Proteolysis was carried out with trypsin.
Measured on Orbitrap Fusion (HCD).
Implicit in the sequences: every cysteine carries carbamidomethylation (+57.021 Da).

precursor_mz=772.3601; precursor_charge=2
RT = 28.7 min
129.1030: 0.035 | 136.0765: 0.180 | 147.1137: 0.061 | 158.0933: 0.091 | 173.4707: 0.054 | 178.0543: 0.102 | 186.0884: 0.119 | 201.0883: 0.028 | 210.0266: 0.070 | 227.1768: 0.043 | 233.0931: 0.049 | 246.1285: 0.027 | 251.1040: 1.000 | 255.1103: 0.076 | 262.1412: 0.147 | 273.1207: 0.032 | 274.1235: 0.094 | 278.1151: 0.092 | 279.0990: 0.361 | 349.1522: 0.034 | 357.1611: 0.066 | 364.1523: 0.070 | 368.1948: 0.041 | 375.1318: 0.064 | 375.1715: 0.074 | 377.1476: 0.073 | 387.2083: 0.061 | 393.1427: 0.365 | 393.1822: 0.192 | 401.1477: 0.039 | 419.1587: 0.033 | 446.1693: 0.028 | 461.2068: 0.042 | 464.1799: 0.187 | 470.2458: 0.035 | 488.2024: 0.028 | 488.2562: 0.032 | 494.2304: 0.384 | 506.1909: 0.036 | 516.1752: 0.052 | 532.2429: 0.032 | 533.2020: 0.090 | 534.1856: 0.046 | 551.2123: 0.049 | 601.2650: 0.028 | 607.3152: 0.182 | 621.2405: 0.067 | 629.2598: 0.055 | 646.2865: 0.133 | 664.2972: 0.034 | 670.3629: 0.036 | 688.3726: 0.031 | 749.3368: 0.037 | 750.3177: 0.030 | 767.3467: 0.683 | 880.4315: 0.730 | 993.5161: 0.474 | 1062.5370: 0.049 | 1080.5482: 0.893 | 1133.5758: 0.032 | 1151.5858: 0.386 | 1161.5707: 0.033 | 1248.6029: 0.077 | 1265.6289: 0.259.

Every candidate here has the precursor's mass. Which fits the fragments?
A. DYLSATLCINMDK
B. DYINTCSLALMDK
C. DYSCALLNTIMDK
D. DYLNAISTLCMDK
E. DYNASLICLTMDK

E. b and y ions matched in the spectrum: 5 for A, 5 for B, 6 for C, 6 for D and 16 for E.

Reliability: 99%
Annotated peaks:
* 251.1040 = a2
* 1080.5482 = y9
* 880.4315 = y7
* 767.3467 = y6
* 993.5161 = y8
* 1151.5858 = y10
* 494.2304 = y4
* 393.1427 = b3
* 279.0990 = b2
* 1265.6289 = y11
* 393.1822 = y3
* 464.1799 = b4
* 607.3152 = y5
* 136.0765 = imm(Y)
* 262.1412 = y2
* 646.2865 = b6-H2O
* 186.0884 = int. NA
* 274.1235 = int. IC
* 278.1151 = int. YN
* 158.0933 = int. NA-CO
* 533.2020 = b5-H2O
* 1248.6029 = y11-NH3
* 255.1103 = int. NAS-H2O
* 375.1715 = y3-H2O
* 375.1318 = b3-H2O
* 387.2083 = int. LIC
* 147.1137 = y1
* 551.2123 = b5
* 1062.5370 = y9-H2O
* 534.1856 = b5-NH3
* 227.1768 = int. LI
* 461.2068 = int. LTMD
* 749.3368 = y6-H2O
* 129.1030 = y1-H2O
* 349.1522 = int. YNA
* 664.2972 = b6
* 488.2562 = y8-H2O++
* 273.1207 = int. NAS
* 1133.5758 = y10-H2O
* 750.3177 = y6-NH3
* 446.1693 = b4-H2O
* 246.1285 = int. IC-CO